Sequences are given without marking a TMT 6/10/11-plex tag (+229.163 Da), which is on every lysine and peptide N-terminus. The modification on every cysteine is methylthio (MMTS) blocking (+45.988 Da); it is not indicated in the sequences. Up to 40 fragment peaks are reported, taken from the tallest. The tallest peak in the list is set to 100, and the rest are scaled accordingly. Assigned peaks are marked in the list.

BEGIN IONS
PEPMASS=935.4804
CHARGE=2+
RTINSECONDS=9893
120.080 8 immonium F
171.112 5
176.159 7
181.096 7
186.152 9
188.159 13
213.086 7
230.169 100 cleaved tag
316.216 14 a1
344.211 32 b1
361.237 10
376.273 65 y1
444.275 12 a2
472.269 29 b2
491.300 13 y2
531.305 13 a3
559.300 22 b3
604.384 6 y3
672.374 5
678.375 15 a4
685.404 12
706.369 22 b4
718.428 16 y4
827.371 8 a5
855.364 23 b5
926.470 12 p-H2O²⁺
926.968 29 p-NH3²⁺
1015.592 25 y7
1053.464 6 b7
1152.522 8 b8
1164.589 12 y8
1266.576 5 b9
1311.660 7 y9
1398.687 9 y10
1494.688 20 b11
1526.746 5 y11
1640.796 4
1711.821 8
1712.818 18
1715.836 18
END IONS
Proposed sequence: NQSFCPTVNLDK (almost certain)
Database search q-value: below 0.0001 | Observed mass: 1868.946 Da

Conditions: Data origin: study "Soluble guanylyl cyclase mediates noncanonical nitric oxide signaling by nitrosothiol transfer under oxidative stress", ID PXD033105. The study's record names Mus musculus and Rattus norvegicus. Protein cleavage by trypsin. Recorded on Q Exactive HF.